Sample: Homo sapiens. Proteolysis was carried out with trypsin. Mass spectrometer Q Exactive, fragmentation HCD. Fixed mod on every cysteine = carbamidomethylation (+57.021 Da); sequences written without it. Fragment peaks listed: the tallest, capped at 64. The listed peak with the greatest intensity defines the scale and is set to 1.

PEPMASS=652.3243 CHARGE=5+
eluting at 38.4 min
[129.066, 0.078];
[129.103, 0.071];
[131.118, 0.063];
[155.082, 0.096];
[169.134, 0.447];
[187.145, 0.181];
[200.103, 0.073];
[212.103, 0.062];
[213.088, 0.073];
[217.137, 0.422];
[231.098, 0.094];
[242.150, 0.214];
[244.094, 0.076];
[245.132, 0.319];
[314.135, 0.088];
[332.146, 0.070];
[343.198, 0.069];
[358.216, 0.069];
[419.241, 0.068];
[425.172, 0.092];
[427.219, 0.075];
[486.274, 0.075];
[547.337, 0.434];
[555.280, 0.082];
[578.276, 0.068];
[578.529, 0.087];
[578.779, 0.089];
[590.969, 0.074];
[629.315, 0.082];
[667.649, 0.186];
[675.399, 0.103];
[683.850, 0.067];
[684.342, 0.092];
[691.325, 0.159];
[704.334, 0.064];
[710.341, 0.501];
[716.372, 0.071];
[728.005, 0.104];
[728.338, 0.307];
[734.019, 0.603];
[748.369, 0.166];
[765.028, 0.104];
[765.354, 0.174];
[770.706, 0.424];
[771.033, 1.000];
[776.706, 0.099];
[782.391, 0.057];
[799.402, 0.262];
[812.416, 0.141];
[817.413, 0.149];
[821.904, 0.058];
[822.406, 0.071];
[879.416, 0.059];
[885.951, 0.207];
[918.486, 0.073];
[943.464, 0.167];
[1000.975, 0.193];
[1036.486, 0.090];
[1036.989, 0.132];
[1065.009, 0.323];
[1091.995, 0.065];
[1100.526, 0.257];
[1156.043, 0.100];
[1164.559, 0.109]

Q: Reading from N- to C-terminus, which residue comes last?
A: K, lysine.

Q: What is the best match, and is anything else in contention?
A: LMLQTETIQAGADDFKERYENEQPFRK 0.99

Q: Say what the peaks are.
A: 129.066 = internal AG, 129.103 = y_1-H2O, 200.103 = internal QA, 213.088 = internal TE-H2O, 217.137 = a_2, 231.098 = internal TE, 242.150 = internal LQ, 244.094 = internal EN, 245.132 = b_2, 314.135 = internal TET-H2O, 332.146 = internal TET, 343.198 = internal LQT, 358.216 = b_3, 486.274 = b_4, 547.337 = y_4, 590.969 = y_13+++, 629.315 = y_14+++, 667.649 = y_15+++, 675.399 = y_5, 683.850 = y_10++, 710.341 = y_17+++, 716.372 = b_6, 734.019 = y_18+++, 748.369 = y_11++, 776.706 = y_19+++, 799.402 = b_7-H2O, 812.416 = y_12++, 817.413 = b_7, 885.951 = y_13++, 918.486 = y_7, 943.464 = y_14++, 1000.975 = y_15++, 1065.009 = y_17++, 1100.526 = y_18++, 1156.043 = y_19-NH3++, 1164.559 = y_19++